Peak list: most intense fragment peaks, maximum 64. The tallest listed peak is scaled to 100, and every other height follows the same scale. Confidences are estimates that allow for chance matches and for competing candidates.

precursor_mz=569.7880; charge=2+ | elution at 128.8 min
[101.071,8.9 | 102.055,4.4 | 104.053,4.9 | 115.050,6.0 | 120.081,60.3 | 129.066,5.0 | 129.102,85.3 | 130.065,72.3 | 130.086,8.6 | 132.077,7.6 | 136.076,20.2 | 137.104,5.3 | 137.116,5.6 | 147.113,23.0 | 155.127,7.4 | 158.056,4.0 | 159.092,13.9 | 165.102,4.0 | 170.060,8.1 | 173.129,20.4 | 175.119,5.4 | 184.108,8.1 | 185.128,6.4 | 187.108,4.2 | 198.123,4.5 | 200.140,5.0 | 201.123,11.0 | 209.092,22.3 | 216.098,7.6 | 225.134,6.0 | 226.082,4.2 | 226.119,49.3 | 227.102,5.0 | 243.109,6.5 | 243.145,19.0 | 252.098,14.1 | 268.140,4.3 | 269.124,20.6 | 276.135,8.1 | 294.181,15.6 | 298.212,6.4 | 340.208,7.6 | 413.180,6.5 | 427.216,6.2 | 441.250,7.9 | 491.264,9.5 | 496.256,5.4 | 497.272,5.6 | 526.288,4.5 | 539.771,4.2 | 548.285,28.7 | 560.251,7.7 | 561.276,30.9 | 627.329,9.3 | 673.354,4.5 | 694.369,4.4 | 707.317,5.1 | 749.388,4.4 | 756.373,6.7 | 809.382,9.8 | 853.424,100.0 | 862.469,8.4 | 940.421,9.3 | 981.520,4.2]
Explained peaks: 147.113: y1 +K, 294.181: y2 +F, 441.250: y3 +F, 627.329: y4 +W, 756.373: y5 +E, 853.424: y6 +P, 427.216: y6^2, 981.520: y7 +K, 491.264: y7^2, 158.056: b1 +[Carbamyl]-N, 129.102: y1-H2O, 130.086: y1-NH3, 268.140: b2-H2O, 269.124: b2-NH3, 561.276: parent-NH3^2, 413.180: internal-PEW, 560.251: internal-PEWF, 707.317: internal-PEWFF, 102.055: imm. E, 120.081: imm. F, 159.092: imm. W
Proposed peptide: [Carbamyl]-NKPEWFFK 0.99
Calculated monoisotopic mass: 1137.5607 Da | Precursor error: +0.6 ppm | Taxon: Homo sapiens | Observed mass: 1137.561 Da | Order not fixed by the main ion series: none

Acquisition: Derived from Homo sapiens. Recorded for this sample: material: cells; strain: 143B.TK- and its rho0 derivative (mixed); method: SILAC labelling, Q Exactive; silac mix: rho0 cells versus parental 143B.TK- cells. Digestion: trypsin. Fragmentation = HCD.